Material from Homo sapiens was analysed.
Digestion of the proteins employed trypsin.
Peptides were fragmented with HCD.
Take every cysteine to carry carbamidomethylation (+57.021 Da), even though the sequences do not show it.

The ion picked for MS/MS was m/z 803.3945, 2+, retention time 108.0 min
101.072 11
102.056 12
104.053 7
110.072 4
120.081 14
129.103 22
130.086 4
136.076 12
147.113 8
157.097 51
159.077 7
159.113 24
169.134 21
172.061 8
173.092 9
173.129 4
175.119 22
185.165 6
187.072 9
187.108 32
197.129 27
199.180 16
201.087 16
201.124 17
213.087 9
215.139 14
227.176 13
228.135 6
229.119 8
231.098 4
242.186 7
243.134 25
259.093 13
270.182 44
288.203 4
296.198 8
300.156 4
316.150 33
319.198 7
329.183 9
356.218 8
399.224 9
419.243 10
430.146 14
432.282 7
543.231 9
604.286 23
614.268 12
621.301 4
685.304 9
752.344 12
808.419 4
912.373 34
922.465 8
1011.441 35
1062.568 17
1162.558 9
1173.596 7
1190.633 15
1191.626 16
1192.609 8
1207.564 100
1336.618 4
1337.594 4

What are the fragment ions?
175.12 = y1 | 288.20 = y2 | 419.24 = y3 | 621.30 = y5 | 752.34 = y6 | 912.37 = y7 | 1011.44 = y8 | 1207.56 = y10 | 604.29 = y10^2+ | 1336.62 = y11 | 157.10 = b1 | 270.18 = b2 | 399.22 = b3 | 129.10 = a1 | 242.19 = a2 | 169.13 = int. PV-CO | 197.13 = int. PV | 215.14 = int. LE-CO | 243.13 = int. LE | 296.20 = int. PVV | 102.06 = imm E | 104.05 = imm M

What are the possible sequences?
(+43.01)-LLEPVVCMSDMLR (confidence 99%)

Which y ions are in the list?
y1, y2, y3, y5, y6, y7, y8, y10 and y11.

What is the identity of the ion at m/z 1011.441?
Ion: y8. m/z: 1011.441. Corresponds to the last 8 residues (VCMSDMLR), charge 1+.

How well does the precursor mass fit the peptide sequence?
theoretical_mz=803.3935; error=+1.2 ppm.

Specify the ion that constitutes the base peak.
You are looking at y10 at m/z 1207.564, which corresponds to the last 10 residues (PVVCMSDMLR), charge 1+.